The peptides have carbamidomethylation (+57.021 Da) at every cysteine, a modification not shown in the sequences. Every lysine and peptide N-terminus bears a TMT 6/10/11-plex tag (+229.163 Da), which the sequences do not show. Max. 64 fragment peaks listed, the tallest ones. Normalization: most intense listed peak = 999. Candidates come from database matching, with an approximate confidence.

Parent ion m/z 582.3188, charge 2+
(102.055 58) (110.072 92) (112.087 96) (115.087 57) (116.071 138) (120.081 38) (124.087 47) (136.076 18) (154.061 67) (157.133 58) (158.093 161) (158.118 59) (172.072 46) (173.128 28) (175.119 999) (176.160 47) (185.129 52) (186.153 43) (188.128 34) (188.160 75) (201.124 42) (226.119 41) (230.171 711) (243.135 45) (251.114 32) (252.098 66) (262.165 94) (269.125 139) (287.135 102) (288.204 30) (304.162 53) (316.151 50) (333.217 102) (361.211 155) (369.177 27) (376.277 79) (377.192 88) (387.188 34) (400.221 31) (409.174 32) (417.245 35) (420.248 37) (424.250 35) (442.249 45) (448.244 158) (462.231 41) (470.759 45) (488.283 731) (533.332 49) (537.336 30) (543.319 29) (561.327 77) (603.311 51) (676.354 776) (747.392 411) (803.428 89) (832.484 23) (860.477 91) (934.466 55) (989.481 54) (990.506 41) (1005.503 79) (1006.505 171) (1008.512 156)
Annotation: y1 = 175.119 | y2 = 304.162 | y3 = 417.245 | y4 = 488.283 | y5 = 603.311 | y7 = 803.428 | b1 = 361.211 | b2 = 448.244 | b3 = 561.327 | b4 = 676.354 | b5 = 747.392 | b6 = 860.477 | y1-17 = 158.093 | y2-17 = 287.135 | y3-17 = 400.221 | b3-18 = 543.319 | a1 = 333.217 | a2 = 420.248 | a3 = 533.332 | a6 = 832.484 | internal AI-28 = 157.133 | internal SL-28 = 173.128 | internal AI = 185.129 | internal SL = 201.124 | internal IE = 243.135 | internal SLD = 316.151 | internal SLDA = 387.188 | immonium E = 102.055 | immonium R-17 = 112.087 | intact tag = 230.171
Matches:
1) MSLDAIER, 0.99
Formula: C46[13C]4H87N12[15N]O16S | Backbone bonds with an ion: 7 of 7 | Measured neutral mass: 1162.623 Da

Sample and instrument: Taxonomy: Mus musculus. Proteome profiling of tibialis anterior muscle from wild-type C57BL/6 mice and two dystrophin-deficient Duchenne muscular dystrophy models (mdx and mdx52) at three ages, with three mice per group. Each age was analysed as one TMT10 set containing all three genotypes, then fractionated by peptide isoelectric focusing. Sample conditions: strain: C57BL/6 background; material: tibialis anterior muscle; health: mixed: healthy and Duchenne muscular dystrophy models; multiplexed genotypes: wild type, mdx, mdx52 (3 mice each); fraction: IEF fraction 43. The protease here was trypsin. Mass spectrometer Q Exactive, fragmentation HCD.